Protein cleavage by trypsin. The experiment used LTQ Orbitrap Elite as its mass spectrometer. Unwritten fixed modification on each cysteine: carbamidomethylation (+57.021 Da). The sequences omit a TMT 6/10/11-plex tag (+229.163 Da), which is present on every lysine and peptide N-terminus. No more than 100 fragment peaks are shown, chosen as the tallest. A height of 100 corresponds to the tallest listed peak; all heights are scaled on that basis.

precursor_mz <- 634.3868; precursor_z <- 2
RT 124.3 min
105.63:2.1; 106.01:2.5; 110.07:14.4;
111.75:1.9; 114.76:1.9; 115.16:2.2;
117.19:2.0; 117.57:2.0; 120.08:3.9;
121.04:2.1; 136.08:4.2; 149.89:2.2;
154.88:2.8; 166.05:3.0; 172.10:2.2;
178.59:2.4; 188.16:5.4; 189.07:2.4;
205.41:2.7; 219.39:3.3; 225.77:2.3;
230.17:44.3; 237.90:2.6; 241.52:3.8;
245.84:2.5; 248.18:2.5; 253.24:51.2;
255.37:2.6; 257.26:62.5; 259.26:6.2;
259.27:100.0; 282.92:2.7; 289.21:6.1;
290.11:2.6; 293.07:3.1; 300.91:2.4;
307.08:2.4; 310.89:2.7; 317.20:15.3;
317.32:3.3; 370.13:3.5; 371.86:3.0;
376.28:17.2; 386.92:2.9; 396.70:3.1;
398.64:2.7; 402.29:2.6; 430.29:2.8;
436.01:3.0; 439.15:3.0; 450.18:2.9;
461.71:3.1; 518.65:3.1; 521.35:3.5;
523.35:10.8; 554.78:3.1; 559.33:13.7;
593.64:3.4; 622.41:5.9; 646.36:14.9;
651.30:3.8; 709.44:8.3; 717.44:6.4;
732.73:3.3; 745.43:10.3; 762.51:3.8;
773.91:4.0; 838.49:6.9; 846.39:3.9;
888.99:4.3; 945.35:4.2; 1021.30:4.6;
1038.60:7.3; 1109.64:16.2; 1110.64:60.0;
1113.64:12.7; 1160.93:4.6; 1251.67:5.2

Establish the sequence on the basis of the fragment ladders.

The precursor appears at m/z 634.3868 with charge 2+; its neutral mass is 1266.759 Da.

Here is the y series, read from the C-terminus and starting from water plus a proton (19.018):
y1 376.28: +357.26 = K(+229.16)
y2 523.35: +147.07 = F
y3 622.41: +99.06 = V
y4 709.44: +87.03 = S
y5 838.49: +129.05 = E
Final y -> MH+: 429.28 = possibly L/I + S, or T + V, after taking off the terminal +229.16 (order not shown)

b series, N-terminal residue first, counted from a proton (1.007):
b1 317.20: +316.19 = S with the terminal +229.16
b2 430.29: +113.09 = L/I
b3 559.33: +129.04 = E
b4 646.36: +87.03 = S
b5 745.43: +99.07 = V
Remainder from the last b ion to MH+ minus water: 504.33 = possibly F + K(+229.16) (order not shown)

Match: SIESVFK, calculated mass 1266.759 Da. Caveat: nothing in these steps tells L from I.

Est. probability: 0.99
Peak annotations: 230.17 = tag ion | 376.28 = y1 | 317.20 = b1 | 646.36 = b4 | 559.33 = b3 | 523.35 = y2 | 745.43 = b5 | 709.44 = y4 | 838.49 = y5 | 717.44 = a5 | 289.21 = a1 | 622.41 = y3 | 120.08 = immonium F | 430.29 = b2 | 402.29 = a2